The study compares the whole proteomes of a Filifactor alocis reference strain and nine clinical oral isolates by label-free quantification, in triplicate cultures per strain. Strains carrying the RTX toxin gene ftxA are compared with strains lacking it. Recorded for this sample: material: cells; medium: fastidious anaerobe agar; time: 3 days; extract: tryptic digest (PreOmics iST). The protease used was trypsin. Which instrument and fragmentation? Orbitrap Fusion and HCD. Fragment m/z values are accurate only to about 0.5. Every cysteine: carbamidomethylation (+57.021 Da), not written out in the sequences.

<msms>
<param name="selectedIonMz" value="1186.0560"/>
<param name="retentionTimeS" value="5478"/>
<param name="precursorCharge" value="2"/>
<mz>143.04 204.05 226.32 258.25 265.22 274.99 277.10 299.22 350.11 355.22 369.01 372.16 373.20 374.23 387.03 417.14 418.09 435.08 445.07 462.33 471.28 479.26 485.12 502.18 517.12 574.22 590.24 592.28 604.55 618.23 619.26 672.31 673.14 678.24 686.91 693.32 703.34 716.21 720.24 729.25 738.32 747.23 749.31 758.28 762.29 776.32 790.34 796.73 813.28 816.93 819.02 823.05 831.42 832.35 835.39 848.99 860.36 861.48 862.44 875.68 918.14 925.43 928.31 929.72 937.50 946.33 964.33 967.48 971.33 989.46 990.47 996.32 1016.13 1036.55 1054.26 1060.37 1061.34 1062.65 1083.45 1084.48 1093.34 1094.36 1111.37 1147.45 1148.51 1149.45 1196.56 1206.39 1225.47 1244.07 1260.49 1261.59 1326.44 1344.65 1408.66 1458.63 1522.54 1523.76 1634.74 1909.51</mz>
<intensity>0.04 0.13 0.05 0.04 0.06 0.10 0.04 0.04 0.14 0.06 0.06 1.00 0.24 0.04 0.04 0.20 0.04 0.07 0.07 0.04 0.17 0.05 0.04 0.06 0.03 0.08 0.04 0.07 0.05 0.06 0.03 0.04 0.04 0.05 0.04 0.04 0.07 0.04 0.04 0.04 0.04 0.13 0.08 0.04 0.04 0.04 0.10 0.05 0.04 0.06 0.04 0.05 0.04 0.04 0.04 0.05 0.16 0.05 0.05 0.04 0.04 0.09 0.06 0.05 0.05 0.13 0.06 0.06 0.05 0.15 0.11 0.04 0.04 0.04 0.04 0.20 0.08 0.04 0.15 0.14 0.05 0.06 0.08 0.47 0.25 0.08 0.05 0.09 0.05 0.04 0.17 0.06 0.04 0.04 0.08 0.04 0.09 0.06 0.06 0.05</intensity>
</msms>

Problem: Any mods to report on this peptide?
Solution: Yes, this peptide carries oxidation on M16.

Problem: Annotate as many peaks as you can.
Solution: 204.05 -> y2, 274.99 -> y3 or b2-H2O, 350.11 -> b3, 355.22 -> y4-NH3, 372.16 -> y4, 373.20 -> y4 iso1, 435.08 -> a4, 445.07 -> b4-H2O, 471.28 -> y5, 574.22 -> b5-H2O or y11^2+, 592.28 -> b5, 618.23 -> y6, 619.26 -> y6 iso1, 693.32 -> a6, 703.34 -> b6-H2O, 729.25 -> y7-H2O, 747.23 -> y7, 831.42 -> b7-H2O, 860.36 -> y8, 861.48 -> y8 iso1, 946.33 -> b8-H2O, 964.33 -> b8, 971.33 -> y9-H2O, 989.46 -> y9, 990.47 -> y9 iso1, 1060.37 -> y10, 1061.34 -> y10 iso1, 1083.45 -> a9, 1093.34 -> b9-H2O, 1094.36 -> b9-NH3, 1111.37 -> b9, 1147.45 -> y11, 1148.51 -> y11 iso1, 1206.39 -> b10-H2O, 1260.49 -> y12, 1261.59 -> y12 iso1, 1522.54 -> y14

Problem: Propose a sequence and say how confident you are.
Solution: EYGIEEQDFLSAEIEM(+15.99)VPAGK
Posterior probability: 99%

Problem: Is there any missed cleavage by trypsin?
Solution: None.

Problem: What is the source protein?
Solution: M18 family aminopeptidase (HMPREF0389_00449, D6GS92), residues 219 to 239.

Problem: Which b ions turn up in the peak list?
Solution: b3, b5, b8 and b9.

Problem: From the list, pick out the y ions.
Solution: y2, y4, y5, y6, y7, y8, y9, y10, y11, y12 and y14.